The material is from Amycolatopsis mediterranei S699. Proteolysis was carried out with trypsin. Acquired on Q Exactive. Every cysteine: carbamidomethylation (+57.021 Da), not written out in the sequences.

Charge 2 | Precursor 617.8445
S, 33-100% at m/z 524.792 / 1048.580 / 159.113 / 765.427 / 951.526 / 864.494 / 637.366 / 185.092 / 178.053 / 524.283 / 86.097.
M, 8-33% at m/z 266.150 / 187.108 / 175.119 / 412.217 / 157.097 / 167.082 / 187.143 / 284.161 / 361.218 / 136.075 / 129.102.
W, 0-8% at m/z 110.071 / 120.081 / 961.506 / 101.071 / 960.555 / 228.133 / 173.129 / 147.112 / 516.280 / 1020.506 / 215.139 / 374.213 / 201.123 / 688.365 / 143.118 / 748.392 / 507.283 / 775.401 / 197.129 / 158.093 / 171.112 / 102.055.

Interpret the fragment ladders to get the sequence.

The precursor ion (m/z 617.8445, charge 2+) has a neutral mass of 1233.674 Da.

y ladder as read from the C-terminus, with water plus a proton (19.018) as the base:
y1 175.119: +156.101 = R
y? 361.218: +186.099 = a gap consistent with W, or S + V
y? 524.283: +163.065 = Y
y? 637.366: +113.083 = L/I
y? 765.427: +128.061 = Q
y? 864.494: +99.067 = V
y? 951.526: +87.032 = S
y? 1048.580: +97.054 = P
Last y ion to MH+: 186.10 = a gap consistent with S + V

We read the b series from the N-terminus, starting from a proton (1.007):
b2 187.108: +186.101 = a gap consistent with S + V
b3 284.161: +97.053 = P
b? 961.506: +677.345 = an open gap
From the final b ion to the full peptide (MH+, water subtracted): 255.17 = a gap consistent with R + V

The complement of y 361.218 lies 87.03 from b 961.506: S
The complement of y 175.119 lies 99.06 from b 961.506: V

What the steps support is (186.101 Da)PSVQLYSVR; they leave the rest open. L is written for L/I.

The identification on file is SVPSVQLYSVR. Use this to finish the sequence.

186.101: SV, 186.100 by calculation
Peptide mass: 1233.672 Da (calculated).

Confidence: almost certain
Annotated peaks:
m/z 86.097: immonium L/I
m/z 101.071: immonium Q
m/z 136.075: immonium Y
m/z 157.097: int PS-28
m/z 158.093: y1-17
m/z 159.113: a2
m/z 167.082: int PS-18
m/z 175.119: y1
m/z 185.092: int PS
m/z 187.108: b2
m/z 197.129: int VP
m/z 228.133: int VQ
m/z 266.150: b3-18
m/z 284.161: b3
m/z 361.218: y3
m/z 374.213: y6-18^2+
m/z 412.217: int PSVQ
m/z 516.280: y9-17^2+
m/z 524.283: y4
m/z 524.792: y9^2+
m/z 637.366: y5
m/z 688.365: int PSVQLY
m/z 748.392: y6-17
m/z 765.427: y6
m/z 864.494: y7
m/z 951.526: y8
m/z 961.506: b9
m/z 1048.580: y9